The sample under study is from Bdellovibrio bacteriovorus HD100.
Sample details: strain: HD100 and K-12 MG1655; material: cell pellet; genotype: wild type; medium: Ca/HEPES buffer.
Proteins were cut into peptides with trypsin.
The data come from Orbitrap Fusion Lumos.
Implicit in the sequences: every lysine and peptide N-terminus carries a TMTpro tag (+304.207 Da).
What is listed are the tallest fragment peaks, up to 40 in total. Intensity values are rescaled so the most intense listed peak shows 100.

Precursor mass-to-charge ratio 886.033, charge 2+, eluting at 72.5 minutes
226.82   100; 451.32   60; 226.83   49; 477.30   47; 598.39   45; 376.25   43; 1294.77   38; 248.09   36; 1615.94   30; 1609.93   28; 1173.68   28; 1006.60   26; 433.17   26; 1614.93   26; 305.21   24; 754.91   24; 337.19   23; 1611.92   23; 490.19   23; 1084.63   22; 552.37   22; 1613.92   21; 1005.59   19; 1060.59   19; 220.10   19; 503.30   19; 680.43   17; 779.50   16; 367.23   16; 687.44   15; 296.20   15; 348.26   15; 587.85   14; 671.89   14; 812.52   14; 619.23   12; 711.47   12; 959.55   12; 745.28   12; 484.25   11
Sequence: ATPLSGQTIFK, probability 0.99
Intensity explained: 38%
Bonds covered: 7 of 10
From protein: PilZ domain-containing protein (Bd2717, Q6MJQ3)
Observed mass: 1770.051 Da
Order taken from the database: P3-L4, S5-Q7
Fragment matches:
305.21 → whole tag
348.26 → a1
376.25 → b1
451.32 → y1
477.30 → b2
598.39 → y2
687.44 → b4
711.47 → y3
812.52 → y4
959.55 → b7
1060.59 → b8
1084.63 → y7
1173.68 → b9
1294.77 → y9